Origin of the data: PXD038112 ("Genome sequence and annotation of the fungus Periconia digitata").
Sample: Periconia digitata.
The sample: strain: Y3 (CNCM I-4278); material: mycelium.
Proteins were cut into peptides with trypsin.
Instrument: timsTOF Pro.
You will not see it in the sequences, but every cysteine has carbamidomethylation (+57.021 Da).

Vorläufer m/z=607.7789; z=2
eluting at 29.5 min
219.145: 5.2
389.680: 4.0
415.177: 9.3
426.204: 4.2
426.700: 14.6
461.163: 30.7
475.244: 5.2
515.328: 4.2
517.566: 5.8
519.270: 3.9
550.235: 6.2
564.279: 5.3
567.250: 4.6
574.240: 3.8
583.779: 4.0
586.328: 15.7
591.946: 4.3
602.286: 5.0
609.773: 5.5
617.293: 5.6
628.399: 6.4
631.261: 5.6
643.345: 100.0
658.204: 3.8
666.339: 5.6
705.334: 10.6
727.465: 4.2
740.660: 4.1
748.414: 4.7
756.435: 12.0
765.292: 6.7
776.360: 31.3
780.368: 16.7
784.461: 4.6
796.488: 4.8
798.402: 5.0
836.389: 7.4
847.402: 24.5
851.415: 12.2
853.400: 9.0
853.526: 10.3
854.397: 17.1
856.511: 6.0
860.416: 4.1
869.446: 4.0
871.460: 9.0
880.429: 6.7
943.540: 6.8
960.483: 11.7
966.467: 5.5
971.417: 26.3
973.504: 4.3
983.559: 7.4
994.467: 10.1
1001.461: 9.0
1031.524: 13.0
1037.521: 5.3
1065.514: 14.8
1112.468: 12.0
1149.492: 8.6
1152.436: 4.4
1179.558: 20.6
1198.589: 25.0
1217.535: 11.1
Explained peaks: y8 = 853.400; b8 = 880.429; b9 = 994.467; b10 = 1065.514; a10 = 1037.521
Suggested sequence: DVFPHVGQNAM (likely)
Measured neutral mass: 1213.543 Da